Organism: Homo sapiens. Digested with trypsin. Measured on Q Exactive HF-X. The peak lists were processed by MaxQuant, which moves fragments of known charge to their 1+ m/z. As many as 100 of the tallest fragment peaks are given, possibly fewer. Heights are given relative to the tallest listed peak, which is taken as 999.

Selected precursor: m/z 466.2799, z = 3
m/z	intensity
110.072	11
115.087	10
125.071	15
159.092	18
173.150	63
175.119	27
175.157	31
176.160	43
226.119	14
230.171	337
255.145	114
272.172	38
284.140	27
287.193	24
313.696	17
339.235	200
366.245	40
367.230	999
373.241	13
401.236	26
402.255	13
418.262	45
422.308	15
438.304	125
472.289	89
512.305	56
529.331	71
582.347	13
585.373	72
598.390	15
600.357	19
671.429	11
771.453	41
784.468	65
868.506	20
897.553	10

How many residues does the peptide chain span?
The peptide is 10 residues long.

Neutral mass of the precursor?
It comes to 1395.818 Da, via (m/z − 1.00728) × 3.

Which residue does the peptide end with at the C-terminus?
Arginine (R).

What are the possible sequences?
1) GNK[TMT6plex]PWISLPR - 99%

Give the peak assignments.
y1 = 175.12 | y2 = 272.17 | y4 = 472.29 | y5 = 585.37 | y6 = 771.45 | y7 = 868.51 | b3 = 529.33 | b4^2+ = 313.70 | y2-17 = 255.15 | b3-17 = 512.31 | immonium W = 159.09 | whole tag = 230.17

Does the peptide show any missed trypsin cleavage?
No missed cleavages.